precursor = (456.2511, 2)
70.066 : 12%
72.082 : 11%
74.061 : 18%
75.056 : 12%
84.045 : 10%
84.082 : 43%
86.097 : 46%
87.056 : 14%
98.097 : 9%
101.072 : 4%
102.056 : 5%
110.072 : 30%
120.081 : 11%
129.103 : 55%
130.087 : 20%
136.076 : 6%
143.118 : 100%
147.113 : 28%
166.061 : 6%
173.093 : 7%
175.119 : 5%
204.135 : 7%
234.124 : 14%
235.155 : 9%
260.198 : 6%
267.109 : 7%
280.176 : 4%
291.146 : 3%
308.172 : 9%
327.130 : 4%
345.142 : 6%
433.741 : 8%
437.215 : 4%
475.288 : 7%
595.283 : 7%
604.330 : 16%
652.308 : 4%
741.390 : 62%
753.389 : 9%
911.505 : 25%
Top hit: [Carbamidomethyl]-IHETNLK
Confidence in the match: low, 60%
Also possible: LGHEATVGK [very low, 30%]
Different peptides fit this precursor.
Measured neutral mass: 910.488 Da
Annotation for the first candidate:
147.113 → y(1) +K
260.198 → y(2) +L
475.288 → y(4) +TN
604.330 → y(5) +E
741.390 → y(6) +H
308.172 → b(2) +[Carbamidomethyl]-IH
437.215 → b(3) +E
652.308 → b(5) +TN
129.103 → y(1)-18
130.087 → y(1)-17
143.118 → a(1)
280.176 → a(2)
267.109 → HE internal
327.130 → ETN-18 internal
345.142 → ETN internal
74.061 → imm(T)
84.045 → imm(E-18)
84.082 → imm(K-17)
86.097 → imm(L/I)
87.056 → imm(N)
102.056 → imm(E)
110.072 → imm(H)

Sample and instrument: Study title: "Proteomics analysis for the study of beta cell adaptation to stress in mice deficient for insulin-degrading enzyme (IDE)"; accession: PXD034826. In terms of species, the sample is from Mus musculus. Protein digestion was performed with trypsin. MS instrument: timsTOF. The peak lists were processed by MaxQuant, which moves fragments of known charge to their 1+ m/z.